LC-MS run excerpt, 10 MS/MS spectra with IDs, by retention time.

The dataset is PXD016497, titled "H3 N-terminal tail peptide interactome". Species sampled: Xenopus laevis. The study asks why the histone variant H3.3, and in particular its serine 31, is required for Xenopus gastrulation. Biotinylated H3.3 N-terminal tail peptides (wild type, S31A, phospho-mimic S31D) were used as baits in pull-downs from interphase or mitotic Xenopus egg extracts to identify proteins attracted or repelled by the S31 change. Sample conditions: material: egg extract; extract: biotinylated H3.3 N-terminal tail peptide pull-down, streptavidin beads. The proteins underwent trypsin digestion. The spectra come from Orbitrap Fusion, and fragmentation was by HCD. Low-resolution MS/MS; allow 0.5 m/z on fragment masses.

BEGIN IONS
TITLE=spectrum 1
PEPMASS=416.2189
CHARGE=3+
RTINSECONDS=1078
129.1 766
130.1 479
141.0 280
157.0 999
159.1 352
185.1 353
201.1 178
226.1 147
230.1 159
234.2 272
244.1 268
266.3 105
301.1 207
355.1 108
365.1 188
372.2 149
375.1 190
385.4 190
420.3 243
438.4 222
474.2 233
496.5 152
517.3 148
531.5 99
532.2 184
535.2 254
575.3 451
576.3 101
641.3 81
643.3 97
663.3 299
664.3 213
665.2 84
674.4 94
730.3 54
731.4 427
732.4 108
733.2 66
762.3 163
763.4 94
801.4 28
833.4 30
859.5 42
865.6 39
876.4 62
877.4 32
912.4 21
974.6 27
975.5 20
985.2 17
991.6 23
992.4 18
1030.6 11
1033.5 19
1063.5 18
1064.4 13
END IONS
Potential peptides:
  AIADNVKDWSK 99%
Mods: none | Chemical formula: C55H87N15O18 | Calculated monoisotopic mass: 1245.6354 Da | Organism: Xenopus laevis
Peak identities: 129.1 is y1-H2O | 157.0 is a2 | 159.1 is immonium W | 185.1 is b2 | 234.2 is y2 | 355.1 is y9(3+) | 420.3 is y3 | 496.5 is y8(2+) | 532.2 is y9(2+) | 535.2 is y4 | 663.3 is y5 | 762.3 is y6 | 763.4 is y6 isotope | 859.5 is y7-NH3 | 876.4 is y7 | 877.4 is y7 isotope | 991.6 is y8

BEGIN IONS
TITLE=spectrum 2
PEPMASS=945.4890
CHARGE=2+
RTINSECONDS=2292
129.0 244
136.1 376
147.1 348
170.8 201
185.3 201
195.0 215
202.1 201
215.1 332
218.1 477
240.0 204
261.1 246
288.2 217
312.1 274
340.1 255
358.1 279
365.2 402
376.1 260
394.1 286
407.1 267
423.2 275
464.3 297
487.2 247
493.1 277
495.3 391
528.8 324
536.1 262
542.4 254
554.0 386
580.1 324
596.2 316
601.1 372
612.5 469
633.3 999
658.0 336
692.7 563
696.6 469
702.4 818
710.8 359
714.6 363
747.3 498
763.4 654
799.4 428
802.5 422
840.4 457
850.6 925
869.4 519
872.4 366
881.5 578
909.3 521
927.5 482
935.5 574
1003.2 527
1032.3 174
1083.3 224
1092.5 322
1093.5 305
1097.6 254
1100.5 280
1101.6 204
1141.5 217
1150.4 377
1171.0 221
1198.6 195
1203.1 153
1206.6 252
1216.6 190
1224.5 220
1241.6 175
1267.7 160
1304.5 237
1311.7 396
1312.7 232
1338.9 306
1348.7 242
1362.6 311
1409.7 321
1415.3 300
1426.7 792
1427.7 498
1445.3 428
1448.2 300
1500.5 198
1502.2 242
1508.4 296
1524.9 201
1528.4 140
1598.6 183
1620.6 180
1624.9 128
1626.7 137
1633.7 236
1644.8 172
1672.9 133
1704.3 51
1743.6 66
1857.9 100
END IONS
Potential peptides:
  LASRNPESNTAGLDVFAK 99%
Mods: none | Chemical formula: C81H132N24O28 | Calculated monoisotopic mass: 1888.9643 Da
Peak identities: 129.0 is y1-H2O | 147.1 is y1 | 185.3 is b2 | 218.1 is y2 | 365.2 is y3 | 464.3 is y4 | 542.4 is b5 | 763.4 is b15(2+) | 872.4 is b17(2+) | 1141.5 is b11 | 1198.6 is b12 | 1311.7 is b13 | 1312.7 is b13 isotope | 1348.7 is y13 | 1409.7 is b14-NH3 | 1426.7 is b14 | 1427.7 is b14 isotope | 1644.8 is a16 | 1672.9 is b16

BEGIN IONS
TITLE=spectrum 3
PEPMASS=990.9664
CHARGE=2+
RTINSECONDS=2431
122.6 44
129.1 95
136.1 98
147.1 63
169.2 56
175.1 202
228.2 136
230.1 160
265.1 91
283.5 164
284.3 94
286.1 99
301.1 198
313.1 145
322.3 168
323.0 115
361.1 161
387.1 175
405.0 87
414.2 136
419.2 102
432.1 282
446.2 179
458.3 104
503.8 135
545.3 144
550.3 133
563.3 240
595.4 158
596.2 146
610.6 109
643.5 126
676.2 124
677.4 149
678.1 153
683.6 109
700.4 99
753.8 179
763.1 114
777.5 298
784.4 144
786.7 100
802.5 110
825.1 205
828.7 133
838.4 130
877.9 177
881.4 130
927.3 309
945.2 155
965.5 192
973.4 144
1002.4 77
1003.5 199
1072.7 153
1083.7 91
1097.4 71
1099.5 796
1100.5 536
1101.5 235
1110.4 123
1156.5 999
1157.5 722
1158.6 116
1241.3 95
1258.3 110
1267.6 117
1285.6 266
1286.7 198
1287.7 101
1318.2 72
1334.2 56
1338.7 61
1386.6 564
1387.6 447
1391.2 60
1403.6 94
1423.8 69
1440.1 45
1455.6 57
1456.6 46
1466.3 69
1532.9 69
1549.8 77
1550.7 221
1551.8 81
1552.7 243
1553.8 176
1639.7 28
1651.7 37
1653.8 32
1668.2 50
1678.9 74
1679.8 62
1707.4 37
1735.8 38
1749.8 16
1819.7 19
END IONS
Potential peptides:
  MTAGAYTEGPPQTLSAEEK 99%
Mods: none | Chemical formula: C84H133N21O32S | Calculated monoisotopic mass: 1979.9146 Da | Organism: Xenopus laevis
Peak identities: 129.1 is y1-H2O | 136.1 is immonium Y | 147.1 is y1 | 286.1 is b3-H2O | 361.1 is b4 | 387.1 is y3-H2O | 405.0 is y3 | 414.2 is b5-H2O | 432.1 is b5 | 458.3 is y4-H2O | 545.3 is y5-H2O | 550.3 is y10(2+) | 563.3 is y5 | 643.5 is y12(2+) | 676.2 is y6 | 777.5 is y7 | 1002.4 is y9 | 1099.5 is y10 | 1100.5 is y10 isotope | 1156.5 is y11 | 1157.5 is y11 isotope | 1285.6 is y12 | 1286.7 is y12 isotope | 1386.6 is y13 | 1387.6 is y13 isotope | 1549.8 is y14

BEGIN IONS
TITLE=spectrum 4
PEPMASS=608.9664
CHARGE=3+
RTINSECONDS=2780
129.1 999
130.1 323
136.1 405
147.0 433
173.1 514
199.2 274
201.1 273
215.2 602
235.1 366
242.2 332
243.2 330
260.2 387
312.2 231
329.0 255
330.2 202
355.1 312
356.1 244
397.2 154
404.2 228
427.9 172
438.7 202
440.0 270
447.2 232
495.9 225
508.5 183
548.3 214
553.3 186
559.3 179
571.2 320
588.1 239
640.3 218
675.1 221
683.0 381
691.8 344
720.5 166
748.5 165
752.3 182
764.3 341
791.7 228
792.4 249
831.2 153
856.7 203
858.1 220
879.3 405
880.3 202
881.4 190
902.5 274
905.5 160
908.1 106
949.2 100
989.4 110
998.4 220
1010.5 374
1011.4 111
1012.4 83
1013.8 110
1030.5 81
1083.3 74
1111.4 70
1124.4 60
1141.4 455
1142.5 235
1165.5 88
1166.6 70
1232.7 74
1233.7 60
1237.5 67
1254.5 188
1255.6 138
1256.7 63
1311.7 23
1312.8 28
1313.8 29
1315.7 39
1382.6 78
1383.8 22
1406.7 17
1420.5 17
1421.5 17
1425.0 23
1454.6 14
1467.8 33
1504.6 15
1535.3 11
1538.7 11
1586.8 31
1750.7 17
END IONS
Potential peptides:
  IESIQLMMDSETGRSK 99%
Mods: none | Chemical formula: C74H129N21O28S2 | Calculated monoisotopic mass: 1823.8757 Da
Peak identities: 129.1 is y1-H2O | 147.0 is y1 | 215.2 is a2 | 440.0 is y8(2+) | 447.2 is y4 | 548.3 is y5 | 553.3 is b5-H2O | 571.2 is b5 or y10(2+) | 691.8 is y12(2+) | 748.5 is y13(2+) | 764.3 is y7 | 791.7 is y14(2+) | 856.7 is y15(2+) | 879.3 is y8 | 880.3 is y8 isotope | 1010.5 is y9 | 1011.4 is y9 isotope | 1124.4 is y10-NH3 | 1141.4 is y10 | 1142.5 is y10 isotope | 1237.5 is y11-NH3 | 1254.5 is y11 | 1255.6 is y11 isotope | 1382.6 is y12 | 1383.8 is y12 isotope

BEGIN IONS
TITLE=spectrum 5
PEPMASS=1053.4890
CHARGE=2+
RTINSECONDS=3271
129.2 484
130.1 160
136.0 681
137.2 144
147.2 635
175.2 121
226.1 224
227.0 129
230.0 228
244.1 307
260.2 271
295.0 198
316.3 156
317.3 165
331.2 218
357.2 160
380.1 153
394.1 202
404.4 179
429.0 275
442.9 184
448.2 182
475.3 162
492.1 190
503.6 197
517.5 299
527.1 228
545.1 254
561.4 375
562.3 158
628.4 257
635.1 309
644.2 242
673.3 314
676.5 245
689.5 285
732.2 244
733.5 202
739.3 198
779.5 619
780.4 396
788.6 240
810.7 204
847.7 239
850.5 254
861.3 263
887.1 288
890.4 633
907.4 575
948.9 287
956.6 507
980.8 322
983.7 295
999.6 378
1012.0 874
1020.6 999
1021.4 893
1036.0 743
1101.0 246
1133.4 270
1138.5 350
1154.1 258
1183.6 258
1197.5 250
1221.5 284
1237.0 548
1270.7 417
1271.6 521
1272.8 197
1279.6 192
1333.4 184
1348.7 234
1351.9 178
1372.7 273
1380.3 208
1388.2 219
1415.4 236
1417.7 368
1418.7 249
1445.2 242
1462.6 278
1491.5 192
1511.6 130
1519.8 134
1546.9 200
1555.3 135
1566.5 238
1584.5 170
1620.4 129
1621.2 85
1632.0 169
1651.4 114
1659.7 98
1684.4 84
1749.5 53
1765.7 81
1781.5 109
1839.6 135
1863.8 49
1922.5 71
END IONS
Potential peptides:
  FGGQGNQFSYIQSGCQSGIK 99%
Mods: none | Chemical formula: C91H136N26O30S | Calculated monoisotopic mass: 2104.9636 Da | Organism: Homo sapiens
Peak identities: 129.2 is y1-H2O | 136.0 is immonium Y | 147.2 is y1 | 244.1 is b3-H2O | 260.2 is y2 | 317.3 is y3 | 404.4 is y4 | 561.4 is b6 | 562.3 is b6 isotope | 689.5 is b7 | 779.5 is y8 | 780.4 is y8 isotope | 907.4 is y9 | 1020.6 is y10 | 1183.6 is y11 | 1270.7 is y12 | 1417.7 is y13 | 1418.7 is y13 isotope

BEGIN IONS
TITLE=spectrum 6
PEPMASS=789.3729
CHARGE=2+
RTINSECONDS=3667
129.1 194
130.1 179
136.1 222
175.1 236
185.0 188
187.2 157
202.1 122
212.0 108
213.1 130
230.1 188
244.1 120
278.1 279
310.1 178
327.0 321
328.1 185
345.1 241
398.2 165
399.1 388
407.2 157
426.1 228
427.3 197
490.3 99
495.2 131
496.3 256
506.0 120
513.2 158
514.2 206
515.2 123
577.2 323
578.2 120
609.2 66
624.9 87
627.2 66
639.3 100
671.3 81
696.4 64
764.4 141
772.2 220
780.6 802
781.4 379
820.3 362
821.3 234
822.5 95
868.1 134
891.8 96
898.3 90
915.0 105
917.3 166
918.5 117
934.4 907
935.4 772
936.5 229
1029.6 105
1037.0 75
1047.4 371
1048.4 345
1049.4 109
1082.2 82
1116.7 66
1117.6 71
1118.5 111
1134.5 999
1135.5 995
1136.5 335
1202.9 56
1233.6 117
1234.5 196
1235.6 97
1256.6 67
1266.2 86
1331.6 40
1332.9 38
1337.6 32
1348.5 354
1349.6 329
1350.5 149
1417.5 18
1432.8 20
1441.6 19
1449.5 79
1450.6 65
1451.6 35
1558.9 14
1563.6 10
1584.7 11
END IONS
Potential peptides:
  QTDVSINGWAVECR 99%
Mods: none | Chemical formula: C66H104N20O23S | Calculated monoisotopic mass: 1576.7304 Da | Organism: Xenopus laevis
Peak identities: 175.1 is y1 | 202.1 is a2 | 212.0 is b2-H2O | 213.1 is b2-NH3 | 230.1 is b2 | 278.1 is y2 | 327.0 is b3-H2O | 345.1 is b3 | 407.2 is y3 | 426.1 is b4-H2O | 506.0 is y4 | 513.2 is b5-H2O | 514.2 is b5-NH3 | 577.2 is y5 | 578.2 is y5 isotope | 627.2 is b6-NH3 | 780.6 is precursor-H2O(2+) | 820.3 is y7 | 821.3 is y7 isotope | 917.3 is y8-NH3 | 918.5 is y8-NH3 isotope | 934.4 is y8 | 1047.4 is y9 | 1116.7 is y10-H2O | 1117.6 is y10-NH3 | 1134.5 is y10 | 1233.6 is y11 | 1331.6 is y12-NH3 | 1348.5 is y12 | 1349.6 is y12 isotope | 1449.5 is y13 | 1450.6 is y13 isotope

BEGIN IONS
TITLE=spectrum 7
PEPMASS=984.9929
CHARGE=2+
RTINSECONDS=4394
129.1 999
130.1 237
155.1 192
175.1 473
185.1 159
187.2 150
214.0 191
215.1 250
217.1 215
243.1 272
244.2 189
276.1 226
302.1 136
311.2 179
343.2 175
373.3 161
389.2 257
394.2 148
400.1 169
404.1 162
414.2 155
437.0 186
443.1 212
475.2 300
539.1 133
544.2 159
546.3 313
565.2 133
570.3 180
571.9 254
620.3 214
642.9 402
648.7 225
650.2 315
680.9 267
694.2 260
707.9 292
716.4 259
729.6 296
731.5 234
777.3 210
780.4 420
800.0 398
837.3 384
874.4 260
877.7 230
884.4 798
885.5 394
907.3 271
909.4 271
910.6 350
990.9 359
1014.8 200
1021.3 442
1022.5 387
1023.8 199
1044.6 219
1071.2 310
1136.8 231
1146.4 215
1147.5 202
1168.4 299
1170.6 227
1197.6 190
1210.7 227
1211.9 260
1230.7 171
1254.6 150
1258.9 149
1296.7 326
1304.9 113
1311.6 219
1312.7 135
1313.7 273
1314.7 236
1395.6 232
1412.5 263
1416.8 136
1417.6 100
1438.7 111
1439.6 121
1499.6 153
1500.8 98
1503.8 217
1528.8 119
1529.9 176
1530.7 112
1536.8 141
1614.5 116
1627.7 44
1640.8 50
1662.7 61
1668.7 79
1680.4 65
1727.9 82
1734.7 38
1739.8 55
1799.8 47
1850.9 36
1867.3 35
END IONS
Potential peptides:
  ELLNSTTSTIESFAAQEK 90%
Mods: none | Chemical formula: C84H137N21O33 | Calculated monoisotopic mass: 1967.9688 Da
Peak identities: 129.1 is y1-H2O | 215.1 is a2 | 243.1 is b2 | 276.1 is y2 | 404.1 is y3 | 475.2 is y4 | 546.3 is y5 | 731.5 is a7 | 780.4 is y7 | 909.4 is y8 | 1022.5 is y9 | 1210.7 is y11 | 1311.6 is y12 | 1312.7 is y12 isotope | 1499.6 is y14 | 1500.8 is y14 isotope

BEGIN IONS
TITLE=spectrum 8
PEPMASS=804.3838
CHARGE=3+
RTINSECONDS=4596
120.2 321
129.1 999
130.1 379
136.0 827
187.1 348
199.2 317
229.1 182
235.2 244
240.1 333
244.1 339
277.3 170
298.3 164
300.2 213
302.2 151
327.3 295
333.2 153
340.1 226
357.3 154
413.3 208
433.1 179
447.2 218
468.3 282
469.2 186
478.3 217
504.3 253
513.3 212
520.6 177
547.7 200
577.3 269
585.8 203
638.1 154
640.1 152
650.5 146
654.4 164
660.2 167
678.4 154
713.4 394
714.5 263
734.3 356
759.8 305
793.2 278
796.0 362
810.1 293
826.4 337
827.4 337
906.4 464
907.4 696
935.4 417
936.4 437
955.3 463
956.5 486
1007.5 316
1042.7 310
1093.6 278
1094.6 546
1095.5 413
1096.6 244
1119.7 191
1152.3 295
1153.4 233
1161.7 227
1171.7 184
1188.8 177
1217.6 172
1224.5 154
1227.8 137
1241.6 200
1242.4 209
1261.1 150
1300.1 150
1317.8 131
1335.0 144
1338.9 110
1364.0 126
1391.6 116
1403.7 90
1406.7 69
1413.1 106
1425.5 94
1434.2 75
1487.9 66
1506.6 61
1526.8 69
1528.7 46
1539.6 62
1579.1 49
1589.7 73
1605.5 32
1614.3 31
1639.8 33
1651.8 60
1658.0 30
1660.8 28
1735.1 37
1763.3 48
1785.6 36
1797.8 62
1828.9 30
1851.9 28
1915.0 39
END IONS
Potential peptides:
  RLEQWLEQSFSTGDWTSNAR 99%
Mods: none | Chemical formula: C105H155N31O35 | Calculated monoisotopic mass: 2410.1302 Da
Peak identities: 120.2 is immonium F | 129.1 is a1 | 136.0 is b2(2+) | 229.1 is y2-NH3 | 357.3 is b5(2+) | 447.2 is y4 | 478.3 is b7(2+) | 504.3 is y9(2+) | 547.7 is y10(2+) | 585.8 is b9(2+) | 650.5 is b10-H2O(2+) | 713.4 is b5 | 734.3 is y6 | 793.2 is y14(2+) | 826.4 is b6 | 906.4 is y8 | 955.3 is b7 | 1007.5 is y9 | 1094.6 is y10 | 1095.5 is y10 isotope | 1224.5 is y11-NH3 | 1241.6 is y11 | 1317.8 is b10 | 1660.8 is b14-NH3

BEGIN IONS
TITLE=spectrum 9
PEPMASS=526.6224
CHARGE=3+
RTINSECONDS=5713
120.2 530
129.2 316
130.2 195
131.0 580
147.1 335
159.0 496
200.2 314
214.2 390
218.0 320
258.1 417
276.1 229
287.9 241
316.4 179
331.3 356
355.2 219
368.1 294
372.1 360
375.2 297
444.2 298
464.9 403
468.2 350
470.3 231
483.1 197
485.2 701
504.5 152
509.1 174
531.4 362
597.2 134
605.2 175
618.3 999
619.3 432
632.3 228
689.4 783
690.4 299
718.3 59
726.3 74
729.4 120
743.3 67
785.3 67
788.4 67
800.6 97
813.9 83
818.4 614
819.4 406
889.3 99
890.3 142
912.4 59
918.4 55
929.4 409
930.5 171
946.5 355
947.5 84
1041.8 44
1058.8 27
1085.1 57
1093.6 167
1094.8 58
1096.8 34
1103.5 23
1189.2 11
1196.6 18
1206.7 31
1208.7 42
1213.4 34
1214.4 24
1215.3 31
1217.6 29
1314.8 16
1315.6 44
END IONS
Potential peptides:
  SAVNLFQEASSLLAK 99%
Mods: none | Chemical formula: C70H116N18O23 | Calculated monoisotopic mass: 1576.8461 Da
Peak identities: 120.2 is immonium F | 131.0 is a2 | 147.1 is y1 | 159.0 is b2 | 200.2 is y2-H2O | 218.0 is y2 | 258.1 is b3 | 331.3 is y3 | 355.2 is b4-NH3 | 372.1 is b4 | 444.2 is y4 | 468.2 is b5-NH3 | 485.2 is b5 | 531.4 is y5 | 618.3 is y6 | 619.3 is y6 isotope | 632.3 is b6 | 689.4 is y7 | 690.4 is y7 isotope | 743.3 is b7-NH3 | 818.4 is y8 | 819.4 is y8 isotope | 889.3 is b8 | 946.5 is y9 | 947.5 is y9 isotope | 1093.6 is y10 | 1206.7 is y11

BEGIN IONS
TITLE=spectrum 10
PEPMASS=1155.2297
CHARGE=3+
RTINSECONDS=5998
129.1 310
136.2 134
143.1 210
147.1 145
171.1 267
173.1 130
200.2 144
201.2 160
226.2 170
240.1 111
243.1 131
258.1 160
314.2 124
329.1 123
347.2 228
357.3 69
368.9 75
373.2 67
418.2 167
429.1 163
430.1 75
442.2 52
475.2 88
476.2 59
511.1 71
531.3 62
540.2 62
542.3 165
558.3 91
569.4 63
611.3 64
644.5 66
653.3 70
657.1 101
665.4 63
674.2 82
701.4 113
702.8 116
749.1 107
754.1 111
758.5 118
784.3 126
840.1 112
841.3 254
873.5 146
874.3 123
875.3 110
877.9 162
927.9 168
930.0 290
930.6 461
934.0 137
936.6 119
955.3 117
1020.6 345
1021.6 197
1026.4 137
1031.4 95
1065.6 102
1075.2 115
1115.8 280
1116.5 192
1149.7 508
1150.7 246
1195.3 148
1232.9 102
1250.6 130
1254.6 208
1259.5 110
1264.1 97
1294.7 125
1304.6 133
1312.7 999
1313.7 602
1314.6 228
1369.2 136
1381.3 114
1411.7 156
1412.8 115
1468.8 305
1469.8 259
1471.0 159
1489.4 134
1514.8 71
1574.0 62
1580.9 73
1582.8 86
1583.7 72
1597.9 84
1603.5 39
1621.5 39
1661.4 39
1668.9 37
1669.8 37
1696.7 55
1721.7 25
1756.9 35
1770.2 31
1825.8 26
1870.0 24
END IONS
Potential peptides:
  GLEPTDDLPKYTYTSNAEGVYEFDNLLATVK 99%
Mods: none | Chemical formula: C156H235N35O54 | Calculated monoisotopic mass: 3462.6719 Da
Peak identities: 129.1 is y1-H2O | 143.1 is a2 | 147.1 is y1 | 171.1 is b2 | 347.2 is y3 | 418.2 is y4 | 511.1 is y9(2+) | 531.3 is y5 | 644.5 is y6 | 657.1 is y11(2+) or b12-H2O(2+) | 758.5 is y7 | 841.3 is b8 or b15(2+) | 873.5 is y8 | 934.0 is b17(2+) | 1020.6 is y9 | 1021.6 is y9 isotope | 1149.7 is y10 | 1150.7 is y10 isotope | 1254.6 is y22-H2O(2+) | 1264.1 is y22(2+) | 1294.7 is y11-H2O | 1312.7 is y11 | 1313.7 is y11 isotope | 1411.7 is y12 | 1412.8 is y12 isotope | 1468.8 is y13 | 1469.8 is y13 isotope | 1514.8 is b27-H2O(2+) | 1580.9 is y14-NH3 | 1582.8 is y28(2+) | 1597.9 is y14 | 1668.9 is y15 | 1669.8 is y15 isotope | 1870.0 is y17